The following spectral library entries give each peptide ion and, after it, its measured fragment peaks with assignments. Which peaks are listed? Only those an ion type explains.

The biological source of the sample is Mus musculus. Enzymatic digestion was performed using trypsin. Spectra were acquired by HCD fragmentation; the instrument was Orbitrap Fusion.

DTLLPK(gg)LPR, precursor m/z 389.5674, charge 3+
837.528	3 [y6]
724.446	73 [y5]
707.420	3 [y5-17]
627.394	45 [y4]
453.281	17 [internal LPK(gg)]
419.267	3 [y6^2]
385.255	43 [y3]
362.726	100 [y5^2]
356.230	3 [internal K(gg)L]
340.197	14 [internal PK(gg)]
330.166	9 [b3]
312.201	6 [internal PK(gg)-28]
312.155	35 [b3-18]
272.171	55 [y2]
255.145	11 [y2-17]
227.176	3 [internal LL]
217.081	30 [b2]
215.139	5 [internal TL]
199.180	22 [internal LL-28]
199.071	16 [b2-18]
189.087	38 [a2]
187.144	9 [internal TL-28]
175.119	27 [y1]
158.093	4 [y1-17]
Reliability: 99%

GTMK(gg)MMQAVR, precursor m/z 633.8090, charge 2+
1108.536	16 [y8]
977.502	43 [y7]
735.365	100 [y6]
625.295	6 [prec-17^2]
604.324	40 [y5]
596.291	6 [y9-18^2]
554.779	6 [y8^2]
532.251	5 [b4]
489.255	8 [y7^2]
473.283	19 [y4]
345.226	15 [y3]
274.187	5 [y2]
272.105	7 [b3-18]
175.119	23 [y1]
159.077	4 [b2]
104.052	12 [imm M]
Reliability: 99%

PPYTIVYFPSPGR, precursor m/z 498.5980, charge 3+
981.506	1 [b8]
834.441	18 [b7]
823.409	6 [y7]
816.428	4 [b7-18]
806.441	10 [a7]
671.376	42 [b6]
660.345	10 [y6]
653.370	3 [b6-18]
643.383	6 [a6]
572.307	25 [b5]
554.298	6 [b5-18]
544.312	8 [a5]
513.278	100 [y5]
495.266	11 [y5-18]
459.223	12 [b4]
441.213	6 [b4-18]
431.228	2 [a4]
416.225	16 [y4]
399.202	2 [y4-17]
362.169	2 [internal PYT]
358.177	9 [b3]
329.193	25 [y3]
312.166	11 [y3-17]
261.123	2 [internal PY]
257.142	17 [y5^2]
245.129	2 [internal FP]
213.159	5 [internal IV]
185.165	10 [internal IV-28]
185.092	5 [internal PS]
175.119	5 [y1]
157.097	5 [internal PS-28]
136.076	37 [imm Y]
120.081	64 [imm F]
Reliability: 99%

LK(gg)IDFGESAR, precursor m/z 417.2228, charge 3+
894.432	5 [y8]
788.432	4 [b6]
781.349	15 [y7]
763.338	4 [y7-18]
731.408	3 [b5]
666.321	22 [y6]
648.305	3 [y6-18]
618.320	3 [internal K(gg)IDF]
584.340	19 [b4]
519.252	88 [y5]
501.241	16 [y5-18]
471.255	12 [internal K(gg)ID]
469.314	6 [b3]
462.231	42 [y4]
444.220	16 [y4-18]
356.229	17 [b2]
339.203	3 [b2-17]
333.188	86 [y3]
328.236	3 [a2]
316.161	9 [y3-17]
315.180	4 [y3-18]
246.156	18 [y2]
187.071	9 [internal GE]
175.119	35 [y1]
167.097	4 [y3^2]
159.076	13 [internal SA]
158.092	12 [y1-17]
141.066	5 [internal SA-18]
131.081	4 [internal SA-28]
120.081	100 [imm F]
102.055	7 [imm E]
Reliability: 99%